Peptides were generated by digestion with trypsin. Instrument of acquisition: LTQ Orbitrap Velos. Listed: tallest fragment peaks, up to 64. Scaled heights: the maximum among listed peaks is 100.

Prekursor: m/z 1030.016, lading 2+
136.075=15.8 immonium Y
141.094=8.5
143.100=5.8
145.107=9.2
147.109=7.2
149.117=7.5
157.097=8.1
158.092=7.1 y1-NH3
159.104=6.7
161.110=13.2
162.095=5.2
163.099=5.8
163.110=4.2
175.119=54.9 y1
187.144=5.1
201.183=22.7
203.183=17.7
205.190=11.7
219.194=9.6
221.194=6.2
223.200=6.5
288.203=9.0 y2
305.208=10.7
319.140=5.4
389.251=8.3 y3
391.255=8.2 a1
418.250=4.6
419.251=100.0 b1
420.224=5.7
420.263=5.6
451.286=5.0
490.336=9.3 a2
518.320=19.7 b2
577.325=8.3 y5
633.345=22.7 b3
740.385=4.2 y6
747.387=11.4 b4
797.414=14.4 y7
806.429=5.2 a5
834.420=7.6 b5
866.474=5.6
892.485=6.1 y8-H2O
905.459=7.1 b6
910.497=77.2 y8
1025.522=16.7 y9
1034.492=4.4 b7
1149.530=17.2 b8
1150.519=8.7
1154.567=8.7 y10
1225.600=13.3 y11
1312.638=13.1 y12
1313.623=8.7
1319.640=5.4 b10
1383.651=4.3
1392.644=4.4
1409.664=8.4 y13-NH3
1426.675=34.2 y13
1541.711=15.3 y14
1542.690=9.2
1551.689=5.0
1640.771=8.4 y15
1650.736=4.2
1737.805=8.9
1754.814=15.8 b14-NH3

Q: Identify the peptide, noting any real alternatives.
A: (+304.21)-NVDNSAEDIGYSTTLR
Estimated probability: 99%

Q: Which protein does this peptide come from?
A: Precursor of protein violaxanthin deepoxidase-like protein (VDL1, B7G087), residues 204 to 219.

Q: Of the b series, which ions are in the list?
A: b1, b2, b3, b4, b5, b6, b7, b8 and b10.

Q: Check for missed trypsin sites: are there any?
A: No, none.